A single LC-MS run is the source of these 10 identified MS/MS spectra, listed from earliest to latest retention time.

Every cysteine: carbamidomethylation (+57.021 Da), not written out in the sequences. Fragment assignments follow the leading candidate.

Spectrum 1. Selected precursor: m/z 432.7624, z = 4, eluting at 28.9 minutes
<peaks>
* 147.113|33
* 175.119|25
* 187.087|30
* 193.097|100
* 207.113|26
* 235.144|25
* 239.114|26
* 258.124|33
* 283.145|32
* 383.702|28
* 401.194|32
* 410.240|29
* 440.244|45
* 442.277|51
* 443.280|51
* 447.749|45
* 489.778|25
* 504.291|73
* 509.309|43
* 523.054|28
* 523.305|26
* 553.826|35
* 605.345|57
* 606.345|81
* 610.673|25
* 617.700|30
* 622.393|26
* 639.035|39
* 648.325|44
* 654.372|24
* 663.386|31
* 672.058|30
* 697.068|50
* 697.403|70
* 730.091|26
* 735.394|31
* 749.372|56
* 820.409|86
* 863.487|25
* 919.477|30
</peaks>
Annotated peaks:
  147.113 y1
  447.749 y8++
  504.291 y9++
  553.826 y10++
  410.240 b4
  509.309 b5
  622.393 b6
Proposed peptide: [Gln->pyro-Glu]-QGKIVIVLSGRYAGRK
Confidence: 0.90
Close rivals: none close
Likely co-fragmented peptide: FYAFGRVFAGKVATGQKCR, 5+, precursor 433.43. Ions: y1 175.119, y5 648.325, y6 749.372, y7 820.409, y8 919.477

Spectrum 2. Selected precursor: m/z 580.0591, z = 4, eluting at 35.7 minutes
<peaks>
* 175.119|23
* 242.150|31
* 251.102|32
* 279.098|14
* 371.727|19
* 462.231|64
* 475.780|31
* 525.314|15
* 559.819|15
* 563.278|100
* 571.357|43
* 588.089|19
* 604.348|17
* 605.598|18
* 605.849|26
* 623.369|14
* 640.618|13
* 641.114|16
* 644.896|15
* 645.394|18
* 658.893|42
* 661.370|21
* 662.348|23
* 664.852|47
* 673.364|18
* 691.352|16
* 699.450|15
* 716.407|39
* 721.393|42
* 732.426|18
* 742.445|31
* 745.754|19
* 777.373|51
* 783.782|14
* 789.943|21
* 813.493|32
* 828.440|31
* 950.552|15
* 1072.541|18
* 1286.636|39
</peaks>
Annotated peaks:
  175.119 y1
  462.231 y4
  563.278 y5
  662.348 y6
  777.373 y7
  242.150 b2
  664.852 b12++
  721.393 b13++
  828.440 b15++
Proposed peptide: LQKPDDVARFSAIVDVTGTER
Confidence: 0.90
Close rivals: none close
Likely co-fragmented peptide: DPEPQVRRVALVAFNSAVHNKPSLVR, 5+, precursor 580.73. Ions: y5 571.357, y6 699.450, y7 813.493, y8 950.552

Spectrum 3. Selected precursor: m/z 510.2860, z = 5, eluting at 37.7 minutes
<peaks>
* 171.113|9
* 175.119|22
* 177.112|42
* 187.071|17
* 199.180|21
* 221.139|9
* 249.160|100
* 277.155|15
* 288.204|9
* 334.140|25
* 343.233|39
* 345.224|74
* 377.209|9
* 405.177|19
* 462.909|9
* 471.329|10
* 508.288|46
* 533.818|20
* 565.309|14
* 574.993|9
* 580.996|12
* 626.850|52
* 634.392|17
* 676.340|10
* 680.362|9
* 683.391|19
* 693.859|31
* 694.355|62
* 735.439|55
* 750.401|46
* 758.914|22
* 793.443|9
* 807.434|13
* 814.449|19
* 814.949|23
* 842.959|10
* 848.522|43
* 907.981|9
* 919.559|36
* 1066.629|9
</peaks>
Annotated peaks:
  175.119 y1
  288.204 y2
  345.224 y3
  508.288 y4
  694.355 y6
  807.434 y7
  565.309 b9++
  377.209 b9+++
  693.859 b11++
  462.909 b11+++
  750.401 b12++
  814.449 b13++
  580.996 b14+++
  676.340 y6-H2O
  814.949 y14-H2O++
  171.113 int(IG)
  187.071 int(GE)
Proposed peptide: RPYEKARLDQELKIIGEYGLR
Confidence: 0.99
Close rivals: none close

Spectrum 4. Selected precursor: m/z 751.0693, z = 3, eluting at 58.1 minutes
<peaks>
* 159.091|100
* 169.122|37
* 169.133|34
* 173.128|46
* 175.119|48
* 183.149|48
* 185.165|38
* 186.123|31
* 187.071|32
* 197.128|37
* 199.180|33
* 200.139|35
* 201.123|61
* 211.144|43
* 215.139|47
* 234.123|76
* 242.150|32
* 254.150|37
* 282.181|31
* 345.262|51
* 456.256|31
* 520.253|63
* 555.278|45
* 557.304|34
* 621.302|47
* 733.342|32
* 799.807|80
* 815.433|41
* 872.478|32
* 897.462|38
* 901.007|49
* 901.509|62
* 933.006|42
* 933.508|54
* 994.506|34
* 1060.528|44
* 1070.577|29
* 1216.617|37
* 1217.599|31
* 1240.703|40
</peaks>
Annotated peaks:
  175.119 y1
  520.253 y4
  621.302 y5
  933.006 y16++
  187.071 b2
  1240.703 b12
  456.256 y4-CH4SO
  557.304 y5-CH4SO
  901.007 y16-CH4SO++
  901.509 y16-CH4SO++ isotope
  933.508 y16++ isotope
Proposed peptide: GESIPIRVFLAGYNLTPTM[Oxidation]R
Confidence: 0.90
Close rivals: none close

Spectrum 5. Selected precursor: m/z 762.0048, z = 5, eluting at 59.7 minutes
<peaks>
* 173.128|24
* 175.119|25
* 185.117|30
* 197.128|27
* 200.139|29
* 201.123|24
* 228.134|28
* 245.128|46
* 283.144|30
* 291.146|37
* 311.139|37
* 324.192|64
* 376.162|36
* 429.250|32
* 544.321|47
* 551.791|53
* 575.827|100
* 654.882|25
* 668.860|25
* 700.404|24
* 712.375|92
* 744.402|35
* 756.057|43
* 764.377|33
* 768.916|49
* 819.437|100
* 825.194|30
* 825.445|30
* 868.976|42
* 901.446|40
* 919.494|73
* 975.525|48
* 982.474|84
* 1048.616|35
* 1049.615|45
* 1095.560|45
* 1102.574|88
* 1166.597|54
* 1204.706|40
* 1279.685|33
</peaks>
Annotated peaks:
  175.119 y1
  544.321 y6
  429.250 y9++
  575.827 y11++
  668.860 y13++
  712.375 y14++
  768.916 y15++
  819.437 y16++
  868.976 y17++
  919.494 y18++
  324.192 b3
  197.128 a2
  228.134 int(GAV)
Proposed peptide: [Gln->pyro-Glu]-QLVADPDSLKGFKEVNMLTVTLSADHRVVDGAVAAR
Confidence: 0.90
Close rivals: none close

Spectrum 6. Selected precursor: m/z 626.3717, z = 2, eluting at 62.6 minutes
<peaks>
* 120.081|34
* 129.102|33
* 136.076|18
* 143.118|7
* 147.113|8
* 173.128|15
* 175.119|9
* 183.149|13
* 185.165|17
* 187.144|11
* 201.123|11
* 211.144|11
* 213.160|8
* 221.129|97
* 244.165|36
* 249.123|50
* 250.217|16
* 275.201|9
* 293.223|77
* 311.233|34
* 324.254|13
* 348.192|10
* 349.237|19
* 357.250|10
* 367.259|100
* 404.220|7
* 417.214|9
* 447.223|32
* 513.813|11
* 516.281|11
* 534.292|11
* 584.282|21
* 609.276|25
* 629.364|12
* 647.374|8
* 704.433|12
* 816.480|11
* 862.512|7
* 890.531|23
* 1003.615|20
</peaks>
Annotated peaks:
  147.113 y1
  244.165 y2
  357.250 y3
  704.433 y6
  890.531 y8
  1003.615 y9
  249.123 b2
  129.102 y1-H2O
  221.129 a2
  348.192 int(FLS)
  120.081 Imm-F
Proposed peptide: TFLSVTFVIPK
Confidence: 0.99
Close rivals: none close

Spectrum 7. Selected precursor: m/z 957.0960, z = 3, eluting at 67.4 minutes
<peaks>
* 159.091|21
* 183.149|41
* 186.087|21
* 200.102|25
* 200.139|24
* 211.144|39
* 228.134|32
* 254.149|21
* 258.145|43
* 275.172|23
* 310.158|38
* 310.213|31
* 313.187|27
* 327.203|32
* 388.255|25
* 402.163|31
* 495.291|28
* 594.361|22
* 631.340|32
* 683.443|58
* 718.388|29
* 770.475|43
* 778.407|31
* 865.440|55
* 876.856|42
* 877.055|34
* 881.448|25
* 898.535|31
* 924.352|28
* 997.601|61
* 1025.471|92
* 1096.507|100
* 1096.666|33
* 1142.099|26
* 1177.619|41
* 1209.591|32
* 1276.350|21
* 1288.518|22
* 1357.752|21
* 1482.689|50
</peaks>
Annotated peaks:
  275.172 y2
  388.255 y3
  631.340 y5
  778.407 y6
  865.440 y7
  1025.471 y8
  1096.507 y9
  1209.591 y10
  1482.689 y13
  1288.518 b12
  258.145 y2-NH3
  924.352 b9-H2O
Proposed peptide: SSGSCQSFTFAQVGSELACSFNELQK
Confidence: 0.90
Close rivals: none close

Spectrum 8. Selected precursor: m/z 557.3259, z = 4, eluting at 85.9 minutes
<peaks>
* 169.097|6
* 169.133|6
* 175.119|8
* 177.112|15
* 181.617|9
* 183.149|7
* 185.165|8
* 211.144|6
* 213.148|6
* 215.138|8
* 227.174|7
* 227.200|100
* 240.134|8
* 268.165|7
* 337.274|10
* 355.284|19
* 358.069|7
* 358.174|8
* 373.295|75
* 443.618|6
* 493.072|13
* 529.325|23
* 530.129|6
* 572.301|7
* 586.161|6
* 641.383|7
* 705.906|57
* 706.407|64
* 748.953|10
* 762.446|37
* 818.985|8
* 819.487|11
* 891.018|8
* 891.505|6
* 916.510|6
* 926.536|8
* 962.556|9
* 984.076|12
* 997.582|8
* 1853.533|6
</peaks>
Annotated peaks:
  926.536 b8
  641.383 b11++
  705.906 b12++
  762.446 b13++
  818.985 b14++
  891.018 b16++
  997.582 b19++
  215.138 y2-H2O
  572.301 y7-H2O
  706.407 b12++ isotope
  819.487 b14++ isotope
Proposed peptide: TRQAVITRELIEIISGAAALT
Confidence: 0.90
Close rivals: none close

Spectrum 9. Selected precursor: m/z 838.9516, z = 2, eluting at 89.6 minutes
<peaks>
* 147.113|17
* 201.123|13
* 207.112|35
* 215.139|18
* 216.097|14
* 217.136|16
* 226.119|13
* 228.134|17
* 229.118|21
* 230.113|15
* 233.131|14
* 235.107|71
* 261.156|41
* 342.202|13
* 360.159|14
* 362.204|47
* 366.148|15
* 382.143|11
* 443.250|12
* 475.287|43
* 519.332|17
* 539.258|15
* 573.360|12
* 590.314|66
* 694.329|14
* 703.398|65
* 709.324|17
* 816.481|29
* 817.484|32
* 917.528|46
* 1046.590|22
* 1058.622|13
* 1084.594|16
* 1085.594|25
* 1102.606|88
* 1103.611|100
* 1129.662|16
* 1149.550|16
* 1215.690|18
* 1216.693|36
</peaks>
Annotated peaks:
  147.113 y1
  573.360 y5
  1058.622 y9
  1129.662 y10
Proposed peptide: MTSDIAMQLIAILEK
Confidence: 0.90
Close rivals: none close
Likely co-fragmented peptide: YAM[Oxidation]LDVLNTGAMIGQTLIDLTNK, 3+, precursor 837.77. Ions: b2 235.107, y2 261.156, y3 362.204, b3 382.143, y4 475.287, y5 590.314, y6 703.398, b6 709.324, y7 816.481, y8 917.528, y10 1102.606, y11 1215.690

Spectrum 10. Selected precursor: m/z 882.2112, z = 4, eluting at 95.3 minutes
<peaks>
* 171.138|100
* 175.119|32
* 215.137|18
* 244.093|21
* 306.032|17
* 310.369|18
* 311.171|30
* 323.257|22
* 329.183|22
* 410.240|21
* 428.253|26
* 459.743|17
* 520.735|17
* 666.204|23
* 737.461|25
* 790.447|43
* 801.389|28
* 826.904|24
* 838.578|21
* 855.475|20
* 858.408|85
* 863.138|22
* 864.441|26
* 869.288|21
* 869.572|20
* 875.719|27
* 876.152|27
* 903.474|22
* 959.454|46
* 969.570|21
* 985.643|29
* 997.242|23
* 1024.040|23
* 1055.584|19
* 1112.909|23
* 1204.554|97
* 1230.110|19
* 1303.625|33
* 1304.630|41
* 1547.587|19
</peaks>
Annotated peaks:
  175.119 y1
  801.389 y6
  858.408 y7
  959.454 y8
  1204.554 y11
  1303.625 y12
  329.183 b3
  428.253 b4
  737.461 b7
  311.171 b3-H2O
  410.240 b4-H2O
  1304.630 y12 isotope
Proposed peptide: IQSVPLVIGQFLEAVDQNTGIVGSTTGSNYYVR
Confidence: 0.90
Close rivals: none close

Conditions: The sample comes from Drosophila melanogaster. Conditions of this sample: material: ovary; genotype: transgenic Zucchini-TurboID; treatment: bait: Zucchini-TurboID; extract: streptavidin-enriched biotinylated peptides. The enzyme used for digestion was trypsin. Tandem mass spectra were obtained on Orbitrap Eclipse by means of HCD fragmentation.